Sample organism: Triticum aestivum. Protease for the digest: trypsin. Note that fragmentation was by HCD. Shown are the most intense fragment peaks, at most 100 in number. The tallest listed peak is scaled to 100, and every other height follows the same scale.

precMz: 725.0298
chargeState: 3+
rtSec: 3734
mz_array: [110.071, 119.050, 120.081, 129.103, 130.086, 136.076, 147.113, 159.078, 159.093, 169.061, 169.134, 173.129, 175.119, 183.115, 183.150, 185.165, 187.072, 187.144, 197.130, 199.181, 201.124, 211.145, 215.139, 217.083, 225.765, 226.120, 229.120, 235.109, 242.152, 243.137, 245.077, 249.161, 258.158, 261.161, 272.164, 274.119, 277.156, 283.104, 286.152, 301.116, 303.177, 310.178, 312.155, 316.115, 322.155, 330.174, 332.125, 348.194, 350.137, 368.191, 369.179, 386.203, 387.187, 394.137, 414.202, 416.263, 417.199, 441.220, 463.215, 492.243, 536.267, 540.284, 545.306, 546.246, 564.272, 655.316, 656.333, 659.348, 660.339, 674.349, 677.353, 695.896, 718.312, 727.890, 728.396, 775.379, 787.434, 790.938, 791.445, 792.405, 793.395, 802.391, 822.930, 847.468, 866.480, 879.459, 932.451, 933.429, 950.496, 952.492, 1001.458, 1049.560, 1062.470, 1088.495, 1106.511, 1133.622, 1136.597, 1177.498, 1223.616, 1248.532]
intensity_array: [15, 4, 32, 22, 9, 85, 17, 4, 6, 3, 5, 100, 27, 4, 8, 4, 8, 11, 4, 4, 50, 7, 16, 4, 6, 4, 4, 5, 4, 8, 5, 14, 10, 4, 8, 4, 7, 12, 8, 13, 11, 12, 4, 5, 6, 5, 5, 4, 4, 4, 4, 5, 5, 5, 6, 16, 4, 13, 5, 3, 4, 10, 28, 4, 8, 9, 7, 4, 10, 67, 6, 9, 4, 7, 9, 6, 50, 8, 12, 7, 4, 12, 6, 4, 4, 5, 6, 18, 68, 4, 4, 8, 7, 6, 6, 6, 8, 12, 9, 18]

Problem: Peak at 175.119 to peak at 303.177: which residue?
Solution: They sit 128.058 apart, and that matches glutamine (Q) (residue mass 128.059).

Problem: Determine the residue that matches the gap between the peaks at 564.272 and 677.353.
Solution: The gap comes to 113.081. The residue that fits is leucine or isoleucine (L/I), residue mass 113.084.

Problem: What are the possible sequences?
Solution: LTDSFLDGTSSVYLEELQR - 99%

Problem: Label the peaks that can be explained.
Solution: imm F at 120.081, imm Y at 136.076, int(GT) at 159.078, y1 at 175.119, a2 at 187.144, b2-H2O at 197.130, b2 at 215.139, int(TD) at 217.083, int(LD) at 229.120, int(SF) at 235.109, int(LQ) at 242.152, int(LE) at 243.137, int(YL-CO) at 249.161, int(FL) at 261.161, int(YL) at 277.156, y2-NH3 at 286.152, y2 at 303.177, b3-H2O at 312.155, int(DSF-H2O) at 332.125, int(SFL) at 348.194, int(DSF) at 350.137, y3 at 416.263, b4 at 417.199, y4 at 545.306, b5 at 564.272, y5-H2O at 656.333, b6-H2O at 659.348, y5 at 674.349, b6 at 677.353, y6 at 787.434, y7 at 950.496, y8 at 1049.560, b11-H2O at 1106.511, y9 at 1136.597
Another precursor seems to contribute: SLADEMFDVMYK/2 at m/z 724.83, with y1 at 147.113, b2 at 201.124, y2 at 310.178, b4 at 387.187, y3 at 441.220, y4 at 540.284, y5 at 655.316, y7 at 933.429, y8 at 1062.470, y9 at 1177.498, y10 at 1248.532